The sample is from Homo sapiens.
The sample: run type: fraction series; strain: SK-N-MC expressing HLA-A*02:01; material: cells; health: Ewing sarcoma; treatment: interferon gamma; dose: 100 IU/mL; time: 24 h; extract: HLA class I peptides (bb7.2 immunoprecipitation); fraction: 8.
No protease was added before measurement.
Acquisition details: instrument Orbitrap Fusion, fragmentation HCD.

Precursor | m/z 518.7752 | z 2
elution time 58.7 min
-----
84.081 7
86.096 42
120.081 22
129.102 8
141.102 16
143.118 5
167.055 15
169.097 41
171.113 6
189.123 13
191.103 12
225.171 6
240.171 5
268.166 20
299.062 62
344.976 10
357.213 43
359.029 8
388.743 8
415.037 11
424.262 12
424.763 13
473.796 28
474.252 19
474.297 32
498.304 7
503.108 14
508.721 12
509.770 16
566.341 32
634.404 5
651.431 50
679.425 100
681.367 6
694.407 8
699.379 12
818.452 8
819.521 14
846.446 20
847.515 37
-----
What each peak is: imm(L/I) 86.096; imm(F) 120.081; b(8) 846.446; b(9)(2+) 474.252; prec-18(2+) 509.770; y(2) 191.103; b(7) 699.379; a(8) 818.452; b(4) 498.304; b(7)-18 681.367
Leading candidate: RLLDGGSFTA
Estimated probability: 0.90
PTMs: none
Error: +0.9 ppm
Backbone bonds with an ion: 4 of 9
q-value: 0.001
Observed mass: 1035.536 Da